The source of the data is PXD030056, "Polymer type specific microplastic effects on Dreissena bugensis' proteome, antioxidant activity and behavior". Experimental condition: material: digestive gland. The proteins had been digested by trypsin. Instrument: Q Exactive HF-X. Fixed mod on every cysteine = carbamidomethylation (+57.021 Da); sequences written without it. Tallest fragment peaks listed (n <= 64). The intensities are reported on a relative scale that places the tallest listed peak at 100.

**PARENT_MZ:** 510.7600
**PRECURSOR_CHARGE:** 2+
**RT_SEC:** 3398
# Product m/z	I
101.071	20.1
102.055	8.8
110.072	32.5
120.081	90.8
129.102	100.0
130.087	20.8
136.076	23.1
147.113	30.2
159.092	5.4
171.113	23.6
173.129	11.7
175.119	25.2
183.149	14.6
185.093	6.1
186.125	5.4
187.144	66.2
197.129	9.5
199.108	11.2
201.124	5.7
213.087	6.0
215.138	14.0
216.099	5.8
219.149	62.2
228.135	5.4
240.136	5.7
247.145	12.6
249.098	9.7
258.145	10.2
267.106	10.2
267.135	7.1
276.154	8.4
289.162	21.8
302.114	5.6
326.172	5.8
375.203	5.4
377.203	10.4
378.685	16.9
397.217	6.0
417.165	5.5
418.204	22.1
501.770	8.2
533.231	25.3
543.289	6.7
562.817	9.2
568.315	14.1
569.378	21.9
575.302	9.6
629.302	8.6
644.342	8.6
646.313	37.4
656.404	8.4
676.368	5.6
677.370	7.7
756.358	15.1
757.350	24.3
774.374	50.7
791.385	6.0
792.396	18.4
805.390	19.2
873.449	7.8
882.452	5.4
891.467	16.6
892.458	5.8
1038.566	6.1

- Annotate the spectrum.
  175.119 [y1 +R], 289.162 [y2 +N], 418.204 [y3 +E], 533.231 [y4 +D], 646.313 [y5 +L], 774.374 [y6 +Q], 873.449 [y7 +V], 247.145 [b2 +FV], 375.203 [b3 +Q], 756.358 [y6-H2O], 757.350 [y6-NH3], 378.685 [y6-H2O(2+)], 219.149 [a2], 101.071 [immonium Q], 102.055 [immonium E], 120.081 [immonium F]

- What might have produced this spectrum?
  FVQLDENR, very high, 99%

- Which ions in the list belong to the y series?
  y1, y2, y3, y4, y5, y6 and y7.

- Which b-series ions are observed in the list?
  b2 and b3.